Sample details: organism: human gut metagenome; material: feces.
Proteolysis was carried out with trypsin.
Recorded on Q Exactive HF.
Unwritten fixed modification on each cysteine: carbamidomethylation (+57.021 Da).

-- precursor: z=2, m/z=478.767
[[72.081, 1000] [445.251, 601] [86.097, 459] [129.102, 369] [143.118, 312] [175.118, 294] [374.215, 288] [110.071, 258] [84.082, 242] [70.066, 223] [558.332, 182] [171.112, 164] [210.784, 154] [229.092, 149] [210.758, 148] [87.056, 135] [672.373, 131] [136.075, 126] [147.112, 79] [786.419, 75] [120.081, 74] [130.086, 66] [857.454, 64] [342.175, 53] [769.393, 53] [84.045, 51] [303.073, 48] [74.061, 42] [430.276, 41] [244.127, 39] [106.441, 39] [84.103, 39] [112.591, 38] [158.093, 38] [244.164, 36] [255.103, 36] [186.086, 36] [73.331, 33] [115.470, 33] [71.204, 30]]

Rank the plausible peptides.
VANNLAGAAR
Probability: 0.99

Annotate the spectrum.
72.081 (imm V), 86.097 (imm L/I), 87.056 (imm N), 143.118 (a2), 158.093 (y1-NH3), 171.112 (b2), 175.118 (y1), 186.086 (int AN), 229.092 (int NN), 342.175 (int NNL), 374.215 (y4), 445.251 (y5), 558.332 (y6), 672.373 (y7), 769.393 (y8-NH3), 786.419 (y8), 857.454 (y9)

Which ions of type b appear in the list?
b2.

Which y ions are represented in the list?
y1, y4, y5, y6, y7, y8 and y9.

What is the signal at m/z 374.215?
Peak m/z 374.215 -> y4: the last 4 residues (GAAR), charge 1+.